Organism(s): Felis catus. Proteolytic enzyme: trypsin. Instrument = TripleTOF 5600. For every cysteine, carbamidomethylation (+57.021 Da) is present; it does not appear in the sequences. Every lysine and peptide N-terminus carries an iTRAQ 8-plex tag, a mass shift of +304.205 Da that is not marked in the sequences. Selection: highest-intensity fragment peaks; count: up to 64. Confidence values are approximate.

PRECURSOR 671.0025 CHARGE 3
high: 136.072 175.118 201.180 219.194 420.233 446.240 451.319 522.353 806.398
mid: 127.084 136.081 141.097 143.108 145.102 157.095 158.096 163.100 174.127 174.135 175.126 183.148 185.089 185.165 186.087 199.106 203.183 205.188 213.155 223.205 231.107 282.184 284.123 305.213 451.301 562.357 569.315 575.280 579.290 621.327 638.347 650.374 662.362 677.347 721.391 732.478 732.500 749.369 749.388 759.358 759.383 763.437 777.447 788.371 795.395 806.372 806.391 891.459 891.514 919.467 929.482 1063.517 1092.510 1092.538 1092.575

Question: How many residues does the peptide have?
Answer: Residues: 16.

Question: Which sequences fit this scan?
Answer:
1. DSNQGIYGLSPEGVDR [0.99]

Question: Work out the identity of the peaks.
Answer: 806.40 is b5, 420.23 is b1, 446.24 is y4, 175.12 is y1, 1092.54 is y10, 575.28 is y5, 929.48 is y9, 759.36 is y7, 305.21 is cleaved tag, 749.37 is b4, 919.47 is b6, 284.12 is PEG internal, 158.10 is y1-NH3, 788.37 is b5-H2O

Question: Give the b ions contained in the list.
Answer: b1, b4, b5 and b6.

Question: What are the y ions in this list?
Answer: y1, y4, y5, y7, y9 and y10.

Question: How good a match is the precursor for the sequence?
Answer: -5.2 ppm, based on a calculated m/z of 671.0060.

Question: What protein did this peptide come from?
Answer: Tenascin XB (TNXB, A0ABI7YZP1), residues 1067 to 1082.